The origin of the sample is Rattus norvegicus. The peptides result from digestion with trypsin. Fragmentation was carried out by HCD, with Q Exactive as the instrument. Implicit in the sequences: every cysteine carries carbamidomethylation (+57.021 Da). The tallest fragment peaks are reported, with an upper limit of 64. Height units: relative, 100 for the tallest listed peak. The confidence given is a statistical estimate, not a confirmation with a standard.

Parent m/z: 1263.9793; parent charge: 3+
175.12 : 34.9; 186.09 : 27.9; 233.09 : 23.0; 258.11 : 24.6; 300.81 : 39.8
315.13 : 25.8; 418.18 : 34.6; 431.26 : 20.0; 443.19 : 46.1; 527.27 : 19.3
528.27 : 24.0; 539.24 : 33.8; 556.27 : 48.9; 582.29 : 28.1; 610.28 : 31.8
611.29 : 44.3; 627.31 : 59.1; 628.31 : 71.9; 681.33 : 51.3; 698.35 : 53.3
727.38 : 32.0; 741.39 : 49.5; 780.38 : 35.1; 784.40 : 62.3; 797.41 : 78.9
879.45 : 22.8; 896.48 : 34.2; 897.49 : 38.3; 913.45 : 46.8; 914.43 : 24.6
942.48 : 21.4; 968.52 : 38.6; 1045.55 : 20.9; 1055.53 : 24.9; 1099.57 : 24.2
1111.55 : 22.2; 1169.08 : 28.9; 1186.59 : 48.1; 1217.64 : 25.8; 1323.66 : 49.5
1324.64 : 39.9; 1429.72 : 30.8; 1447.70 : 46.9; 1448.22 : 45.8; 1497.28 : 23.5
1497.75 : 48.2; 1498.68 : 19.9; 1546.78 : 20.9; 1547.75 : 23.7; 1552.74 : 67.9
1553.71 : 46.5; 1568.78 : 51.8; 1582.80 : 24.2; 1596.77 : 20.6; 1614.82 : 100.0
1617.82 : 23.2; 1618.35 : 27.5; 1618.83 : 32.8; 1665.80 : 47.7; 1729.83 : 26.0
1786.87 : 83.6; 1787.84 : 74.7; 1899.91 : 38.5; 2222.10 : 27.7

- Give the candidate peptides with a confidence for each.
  {"ANEQLAAVVAETQKN(deam)GTISVVLGGDHSMAIGSISGHAR": "fairly high, 90%"}

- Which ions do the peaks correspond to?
  797.41,b8
1552.74,y16
784.40,y8
627.31,b6
698.35,b7
1568.78,b15
681.33,b7-NH3
1323.66,y13
556.27,b5
1186.59,y12
1665.80,y17
443.19,b4
968.52,y10
897.49,y9
780.38,b8-NH3
175.12,y1
896.48,b9
539.24,b5-NH3
727.38,y7
610.28,b6-NH3
1169.08,y24++
186.09,b2
2222.10,y23
315.13,b3
258.11,internal-EQ
1099.57,y11
528.27,a5
1497.28,y30++
1617.82,y33++
879.45,b9-NH3
1111.55,y23++
1546.78,y31++
527.27,y5

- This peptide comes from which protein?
  Arginase-1 (Arg1, P07824), residues 76 to 113.